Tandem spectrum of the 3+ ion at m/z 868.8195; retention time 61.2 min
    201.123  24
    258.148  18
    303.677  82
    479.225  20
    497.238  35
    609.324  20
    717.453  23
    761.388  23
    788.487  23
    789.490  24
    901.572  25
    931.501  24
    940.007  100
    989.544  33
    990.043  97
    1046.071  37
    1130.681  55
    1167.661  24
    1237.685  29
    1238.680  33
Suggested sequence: QGNTLIVPSNLSDLGTAIASALSIVK with a sodium ion in place of a proton (+21.982 Da); the site is not settled
Chance of being right: 40%
Could also be: another sequence or form (60%)
Measured neutral mass: 2603.437 Da
Marked peaks: {"y(7)+": 717.453, "y(8)+": 788.487, "y(9)+": 901.572, "y(12)+": 1130.681, "y(19)++": 940.007, "y(20)++": 989.544, "y(21)++": 1046.071, "y(25)++": 1238.680, "y(19)-NH3++": 931.501, "b(5)-NH3+": 497.238, "b(6)-H2O+": 609.324, "LS internal": 201.123}

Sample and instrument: Sample species: Burkholderia sp. H5.7(2011). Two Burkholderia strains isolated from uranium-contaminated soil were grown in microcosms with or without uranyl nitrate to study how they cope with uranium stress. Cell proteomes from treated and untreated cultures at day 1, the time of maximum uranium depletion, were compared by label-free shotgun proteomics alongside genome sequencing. The sample: strain: SRS-46; genome: SAMN08567954; material: cells; treatment: uranyl nitrate; dose: 1000 µM uranium; time: 1 day; medium: 4 M medium with 0.04% yeast extract. Protease used: trypsin. Instrument of acquisition: Q Exactive.